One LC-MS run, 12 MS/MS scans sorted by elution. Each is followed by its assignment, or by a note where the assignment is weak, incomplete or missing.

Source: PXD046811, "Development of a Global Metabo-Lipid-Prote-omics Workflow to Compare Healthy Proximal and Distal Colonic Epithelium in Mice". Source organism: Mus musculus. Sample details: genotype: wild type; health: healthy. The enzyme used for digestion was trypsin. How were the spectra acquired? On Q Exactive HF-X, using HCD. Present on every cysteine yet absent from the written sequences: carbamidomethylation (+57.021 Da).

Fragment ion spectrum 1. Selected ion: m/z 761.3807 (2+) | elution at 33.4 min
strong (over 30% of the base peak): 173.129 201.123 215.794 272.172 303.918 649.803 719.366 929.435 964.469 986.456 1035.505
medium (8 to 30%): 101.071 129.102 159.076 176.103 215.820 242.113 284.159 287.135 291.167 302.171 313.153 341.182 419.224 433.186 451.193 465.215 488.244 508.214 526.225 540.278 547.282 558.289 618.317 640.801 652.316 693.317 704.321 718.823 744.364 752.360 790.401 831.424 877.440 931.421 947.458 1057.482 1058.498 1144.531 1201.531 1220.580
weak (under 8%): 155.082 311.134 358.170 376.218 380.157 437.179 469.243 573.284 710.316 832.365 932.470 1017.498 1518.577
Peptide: SLTGQASSATAQQSGK [0.99]
Chemical formula: C60H104N20O26
Neutral mass: 1520.747 Da
Marked peaks: [(291.167, "y3 +SGK"), (419.224, "y4 +Q"), (547.282, "y5 +Q"), (618.317, "y6 +A"), (719.366, "y7 +T"), (790.401, "y8 +A"), (877.440, "y9 +S"), (964.469, "y10 +S"), (1035.505, "y11 +A"), (1220.580, "y13 +GQ"), (201.123, "b2 +SL"), (302.171, "b3 +T"), (558.289, "b6 +GQA"), (129.102, "y1-H2O"), (1017.498, "y11-H2O"), (573.284, "y12-H2O++"), (652.316, "y14-H2O++"), (284.159, "b3-H2O"), (341.182, "b4-H2O"), (469.243, "b5-H2O"), (540.278, "b6-H2O"), (173.129, "a2"), (287.135, "TGQ internal"), (358.170, "TGQA internal"), (101.071, "imm Q")]

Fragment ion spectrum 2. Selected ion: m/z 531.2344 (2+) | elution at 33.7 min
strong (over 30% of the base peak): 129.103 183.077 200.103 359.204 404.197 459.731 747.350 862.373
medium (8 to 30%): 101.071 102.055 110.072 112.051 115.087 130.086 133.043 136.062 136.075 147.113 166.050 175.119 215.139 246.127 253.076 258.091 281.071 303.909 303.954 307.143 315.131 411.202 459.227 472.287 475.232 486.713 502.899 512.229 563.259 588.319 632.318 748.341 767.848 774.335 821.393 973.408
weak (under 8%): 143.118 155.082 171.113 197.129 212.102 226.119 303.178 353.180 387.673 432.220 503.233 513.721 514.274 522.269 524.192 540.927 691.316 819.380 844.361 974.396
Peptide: AQDDCLPSR [0.90]
Chemical formula: C41H68N14O17S
Neutral mass: 1060.454 Da
Marked peaks: [(175.119, "y1 +R"), (359.204, "y3 +PS"), (472.287, "y4 +L"), (632.318, "y5 +C"), (747.350, "y6 +D"), (862.373, "y7 +D"), (200.103, "b2 +AQ"), (315.131, "b3 +D"), (844.361, "y7-H2O"), (973.408, "y8-NH3"), (486.713, "y8-H2O++"), (183.077, "b2-NH3"), (101.071, "imm Q"), (133.043, "imm C(cam)")]

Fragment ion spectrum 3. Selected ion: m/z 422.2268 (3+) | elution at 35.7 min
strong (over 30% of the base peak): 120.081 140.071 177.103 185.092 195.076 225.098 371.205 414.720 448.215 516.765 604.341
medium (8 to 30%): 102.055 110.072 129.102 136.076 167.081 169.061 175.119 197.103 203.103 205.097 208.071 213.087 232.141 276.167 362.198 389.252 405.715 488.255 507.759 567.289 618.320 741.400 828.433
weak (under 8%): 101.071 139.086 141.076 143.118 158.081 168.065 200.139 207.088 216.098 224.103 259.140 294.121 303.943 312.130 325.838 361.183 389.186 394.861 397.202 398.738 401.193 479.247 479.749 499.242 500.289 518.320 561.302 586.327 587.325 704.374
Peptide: AKVYGQGLSEGR [0.90]
Chemical formula: C54H89N17O18
Neutral mass: 1263.659 Da
Marked peaks: [(175.119, "y1 +R"), (232.141, "y2 +G"), (361.183, "y3 +E"), (448.215, "y4 +S"), (561.302, "y5 +L"), (618.320, "y6 +G"), (200.139, "b2 +AK"), (704.374, "b7"), (216.098, "y4-NH3++"), (101.071, "imm Q"), (102.055, "imm E"), (136.076, "imm Y")]
Further peaks fit a co-eluting peptide: ETGFSHSQITR (3+), giving y2 276.167, y3 389.252, y5 604.341, y6 741.400, y7 828.433

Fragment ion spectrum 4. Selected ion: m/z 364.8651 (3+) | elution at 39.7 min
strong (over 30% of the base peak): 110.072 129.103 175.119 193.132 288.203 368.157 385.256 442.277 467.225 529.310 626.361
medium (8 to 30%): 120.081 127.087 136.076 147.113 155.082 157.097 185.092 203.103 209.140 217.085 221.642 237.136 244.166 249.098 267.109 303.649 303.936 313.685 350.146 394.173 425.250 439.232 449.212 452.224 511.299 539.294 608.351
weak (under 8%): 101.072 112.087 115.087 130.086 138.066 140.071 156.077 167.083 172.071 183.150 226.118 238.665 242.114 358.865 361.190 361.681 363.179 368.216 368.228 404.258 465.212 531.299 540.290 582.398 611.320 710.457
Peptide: TEHVPSGPLR [0.99]
Chemical formula: C47H77N15O15
Neutral mass: 1091.573 Da
Marked peaks: [(175.119, "y1 +R"), (288.203, "y2 +L"), (385.256, "y3 +P"), (193.132, "y3++"), (442.277, "y4 +G"), (221.642, "y4++"), (529.310, "y5 +S"), (626.361, "y6 +P"), (313.685, "y6++"), (368.157, "b3 +TEH"), (467.225, "b4 +V"), (368.228, "y3-NH3"), (425.250, "y4-NH3"), (511.299, "y5-H2O"), (608.351, "y6-H2O"), (350.146, "b3-H2O"), (449.212, "b4-H2O"), (203.103, "a2"), (439.232, "a4"), (358.865, "p-H2O+++"), (127.087, "GP-CO internal"), (155.082, "GP internal"), (157.097, "PS-CO internal"), (167.083, "PS-H2O internal"), (185.092, "PS internal"), (209.140, "HV-CO internal"), (237.136, "HV internal"), (242.114, "PSG internal"), (249.098, "EH-H2O internal"), (267.109, "EH internal"), (110.072, "imm H"), (112.087, "imm R-NH3")]

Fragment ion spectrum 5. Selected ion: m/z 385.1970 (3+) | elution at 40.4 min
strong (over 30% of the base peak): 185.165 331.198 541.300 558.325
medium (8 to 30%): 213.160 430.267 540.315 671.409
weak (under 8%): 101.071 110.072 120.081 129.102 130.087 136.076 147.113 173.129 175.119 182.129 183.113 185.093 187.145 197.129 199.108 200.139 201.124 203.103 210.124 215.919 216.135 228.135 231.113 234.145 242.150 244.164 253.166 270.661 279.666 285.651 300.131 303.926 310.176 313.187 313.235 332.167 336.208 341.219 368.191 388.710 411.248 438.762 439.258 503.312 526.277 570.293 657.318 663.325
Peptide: EFTLHDHVR [0.80]
Neutral mass: 1152.569 Da
Marked peaks: [(175.119, "y1 +R"), (411.248, "y3 +HV"), (526.277, "y4 +D"), (663.325, "y5 +H"), (332.167, "y5++"), (388.710, "y6++ +L"), (110.072, "imm H"), (120.081, "imm F")]
Further peaks fit a co-eluting peptide: VIQVPSK (2+), giving y1 147.113, b2 213.160, y2 234.145, y3 331.198, b3 341.219, y4 430.267, y5 558.325, y6 671.409

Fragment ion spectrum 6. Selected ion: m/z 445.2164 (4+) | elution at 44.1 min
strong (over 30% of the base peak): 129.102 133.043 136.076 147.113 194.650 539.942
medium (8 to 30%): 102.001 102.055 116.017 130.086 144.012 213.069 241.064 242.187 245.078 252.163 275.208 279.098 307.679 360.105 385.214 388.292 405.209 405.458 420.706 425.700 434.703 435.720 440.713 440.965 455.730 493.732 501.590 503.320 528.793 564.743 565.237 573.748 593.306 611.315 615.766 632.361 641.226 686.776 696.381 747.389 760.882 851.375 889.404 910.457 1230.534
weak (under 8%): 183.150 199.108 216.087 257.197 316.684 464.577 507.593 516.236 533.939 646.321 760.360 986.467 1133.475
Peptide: CPEDRPIYDEDLKK [0.99]
Chemical formula: C76H120N20O27S
Neutral mass: 1776.836 Da
Marked peaks: [(147.113, "y1 +K"), (275.208, "y2 +K"), (388.292, "y3 +L"), (194.650, "y3++"), (503.320, "y4 +D"), (252.163, "y4++"), (632.361, "y5 +E"), (316.684, "y5++"), (747.389, "y6 +D"), (910.457, "y7 +Y"), (455.730, "y7++"), (464.577, "y11+++"), (760.882, "y12++ +E"), (507.593, "y12+++"), (539.942, "y13+++ +P"), (405.209, "y13++++"), (434.703, "b7++"), (516.236, "b8++ +Y"), (573.748, "b9++ +D"), (129.102, "y1-H2O"), (130.086, "y1-NH3"), (257.197, "y2-H2O"), (307.679, "y5-H2O++"), (851.375, "b7-NH3"), (425.700, "b7-H2O++"), (564.743, "b9-H2O++"), (565.237, "b9-NH3++"), (686.776, "b11-H2O++"), (133.043, "a1"), (440.713, "p-H2O++++"), (440.965, "p-NH3++++"), (242.187, "LK internal"), (245.078, "ED internal"), (279.098, "YD internal"), (360.105, "DED internal"), (102.055, "imm E"), (136.076, "imm Y"), (405.458, "y13++++ 13C")]

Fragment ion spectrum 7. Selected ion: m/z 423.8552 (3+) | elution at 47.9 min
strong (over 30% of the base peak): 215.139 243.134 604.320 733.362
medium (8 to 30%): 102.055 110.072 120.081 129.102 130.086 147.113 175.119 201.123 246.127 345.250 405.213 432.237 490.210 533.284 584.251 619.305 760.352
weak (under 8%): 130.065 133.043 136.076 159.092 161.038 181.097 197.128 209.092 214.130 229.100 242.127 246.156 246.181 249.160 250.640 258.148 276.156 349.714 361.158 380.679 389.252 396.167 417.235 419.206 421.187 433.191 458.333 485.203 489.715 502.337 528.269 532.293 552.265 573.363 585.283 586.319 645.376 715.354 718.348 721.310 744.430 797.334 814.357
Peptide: CIQFHYGGCK [0.90]
Chemical formula: C55H80N16O15S2
Neutral mass: 1268.544 Da
Marked peaks: [(147.113, "y1 +K"), (421.187, "y4 +GGC"), (584.251, "y5 +Y"), (721.310, "y6 +H"), (361.158, "y6++"), (129.102, "y1-H2O"), (130.086, "y1-NH3"), (490.210, "y8-NH3++"), (133.043, "a1"), (246.127, "a2"), (110.072, "imm H"), (120.081, "imm F"), (136.076, "imm Y")]
Further peaks fit a co-eluting peptide: GRWQGNDIVVK (3+), giving b2 214.130, y2 246.181, y3 345.250, y4 458.333, b4 528.269, y5 573.363, y7 744.430, b7 814.357

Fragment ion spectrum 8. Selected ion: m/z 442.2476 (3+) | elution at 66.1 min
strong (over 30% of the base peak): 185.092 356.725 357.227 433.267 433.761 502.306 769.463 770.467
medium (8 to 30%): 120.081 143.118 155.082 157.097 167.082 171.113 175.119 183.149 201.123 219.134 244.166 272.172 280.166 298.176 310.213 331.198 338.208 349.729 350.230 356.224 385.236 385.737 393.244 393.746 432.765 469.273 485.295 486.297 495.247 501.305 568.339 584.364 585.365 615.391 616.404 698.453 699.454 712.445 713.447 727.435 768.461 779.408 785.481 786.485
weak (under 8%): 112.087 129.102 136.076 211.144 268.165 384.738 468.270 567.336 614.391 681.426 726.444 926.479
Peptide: VSLVFYSEKPR [0.90]
Chemical formula: C62H97N15O17
Neutral mass: 1323.721 Da
Marked peaks: [(175.119, "y1 +R"), (272.172, "y2 +P"), (779.408, "y6"), (926.479, "y7 +F"), (112.087, "imm R-NH3"), (120.081, "imm F"), (136.076, "imm Y")]

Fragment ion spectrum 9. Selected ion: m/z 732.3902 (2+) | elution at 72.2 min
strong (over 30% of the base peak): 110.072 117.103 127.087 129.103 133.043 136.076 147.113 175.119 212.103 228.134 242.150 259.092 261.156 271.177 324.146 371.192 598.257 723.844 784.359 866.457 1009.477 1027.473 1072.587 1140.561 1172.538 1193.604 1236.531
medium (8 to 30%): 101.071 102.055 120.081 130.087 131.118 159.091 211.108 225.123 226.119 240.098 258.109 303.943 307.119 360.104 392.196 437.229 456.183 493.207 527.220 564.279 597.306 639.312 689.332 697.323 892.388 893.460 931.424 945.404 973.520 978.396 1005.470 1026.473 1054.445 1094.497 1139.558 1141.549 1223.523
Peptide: IRYYTYLVMNK [0.90]
Chemical formula: C69H106N16O17S
Neutral mass: 1462.766 Da
Marked peaks: [(147.113, "y1 +K"), (261.156, "y2 +N"), (392.196, "y3 +M"), (973.520, "b7"), (1072.587, "b8 +V"), (129.103, "y1-H2O"), (130.087, "y1-NH3"), (136.076, "imm Y")]
Further peaks fit a co-eluting peptide: LQEYFSVAAGAGDH (2+), giving b2 242.150, b3 371.192, y5 456.183, y6 527.220, y7 598.257, y8 697.323, y9 784.359, y10 931.424, y11 1094.497

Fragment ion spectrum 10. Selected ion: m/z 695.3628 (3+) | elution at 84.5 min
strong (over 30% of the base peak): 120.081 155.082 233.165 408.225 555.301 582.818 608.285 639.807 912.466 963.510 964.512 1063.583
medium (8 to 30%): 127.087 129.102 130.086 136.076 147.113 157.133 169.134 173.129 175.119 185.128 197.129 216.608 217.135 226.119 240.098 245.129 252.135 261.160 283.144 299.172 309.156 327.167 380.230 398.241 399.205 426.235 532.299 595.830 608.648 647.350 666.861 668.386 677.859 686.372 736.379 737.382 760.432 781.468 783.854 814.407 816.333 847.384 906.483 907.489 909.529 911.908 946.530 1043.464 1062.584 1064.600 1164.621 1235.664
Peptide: IFPVSGESGSDVQLLGVSHR [0.90]
Chemical formula: C91H146N26O30
Neutral mass: 2083.067 Da
Marked peaks: [(175.119, "y1 +R"), (555.301, "y5"), (668.386, "y6 +L"), (781.468, "y7 +L"), (909.529, "y8 +Q"), (677.859, "y13++"), (814.407, "y16++ +SGE"), (912.466, "y18++ +PV"), (608.648, "y18+++"), (261.160, "b2 +IF"), (233.165, "a2"), (120.081, "imm F")]

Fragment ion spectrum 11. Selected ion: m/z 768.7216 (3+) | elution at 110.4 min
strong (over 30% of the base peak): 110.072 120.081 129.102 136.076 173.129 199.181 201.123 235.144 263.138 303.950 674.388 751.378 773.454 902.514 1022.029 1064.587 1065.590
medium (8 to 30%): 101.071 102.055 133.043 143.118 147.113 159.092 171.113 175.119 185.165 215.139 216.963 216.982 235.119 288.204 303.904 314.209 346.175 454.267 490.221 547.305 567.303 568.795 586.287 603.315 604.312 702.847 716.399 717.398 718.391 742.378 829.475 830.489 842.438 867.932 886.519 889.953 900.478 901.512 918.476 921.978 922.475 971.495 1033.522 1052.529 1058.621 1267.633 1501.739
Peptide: SIEDRIQEEASCLVEELRK [0.90]
Chemical formula: C95H162N28O36S
Neutral mass: 2303.143 Da
Marked peaks: [(147.113, "y1 +K"), (674.388, "y5"), (773.454, "y6 +V"), (886.519, "y7 +L"), (567.303, "y9++ +SC"), (1052.529, "y17++"), (201.123, "b2 +SI"), (842.438, "b7"), (971.495, "b8 +E"), (586.287, "b10++ +EA"), (129.102, "y1-H2O"), (921.978, "y15-NH3++"), (173.129, "a2"), (101.071, "imm Q"), (102.055, "imm E"), (133.043, "imm C(cam)"), (922.475, "y15-NH3++ 13C")]

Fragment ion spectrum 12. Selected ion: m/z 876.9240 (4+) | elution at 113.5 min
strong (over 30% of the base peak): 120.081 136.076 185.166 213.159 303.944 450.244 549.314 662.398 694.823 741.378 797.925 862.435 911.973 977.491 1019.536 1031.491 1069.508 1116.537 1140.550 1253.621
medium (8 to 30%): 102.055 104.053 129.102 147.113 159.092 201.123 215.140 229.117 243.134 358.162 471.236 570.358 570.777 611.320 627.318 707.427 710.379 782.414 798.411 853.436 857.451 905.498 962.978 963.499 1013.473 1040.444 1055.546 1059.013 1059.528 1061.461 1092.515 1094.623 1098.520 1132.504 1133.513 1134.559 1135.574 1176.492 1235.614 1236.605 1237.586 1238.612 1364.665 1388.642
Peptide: VIDTKSEEELEDYMVEIDILASCDHPNIVK [0.99]
Chemical formula: C151H242N36O55S2
Neutral mass: 3503.667 Da
Marked peaks: [(147.113, "y1 +K"), (570.358, "y5"), (707.427, "y6 +H"), (1069.508, "y9 +SCD"), (1140.550, "y10 +A"), (570.777, "y10++"), (1253.621, "y11 +L"), (627.318, "y11++"), (741.378, "y13++ +DI"), (797.925, "y14++ +I"), (862.435, "y15++ +E"), (911.973, "y16++ +V"), (977.491, "y17++ +M"), (1059.013, "y18++ +Y"), (1116.537, "y19++ +D"), (1237.586, "y21++ +LE"), (213.159, "b2 +VI"), (1031.491, "b9"), (1388.642, "b12 +LED"), (694.823, "b12++"), (129.102, "y1-H2O"), (1235.614, "y11-H2O"), (1236.605, "y11-NH3"), (853.436, "y15-H2O++"), (1013.473, "b9-H2O"), (1061.461, "b18-NH3++"), (185.166, "a2"), (201.123, "ID-CO internal"), (215.140, "EL-CO internal"), (229.117, "ID internal"), (243.134, "EL internal"), (358.162, "LED internal"), (102.055, "imm E"), (104.053, "imm M"), (136.076, "imm Y")]
Further peaks fit a co-eluting peptide: ERPLDVFCDMETDGGGWLVFQR (3+), giving y3 450.244, y4 549.314, y5 662.398, b6 710.379, b7 857.451, y7 905.498, y9 1019.536, b9 1132.504, y12 1364.665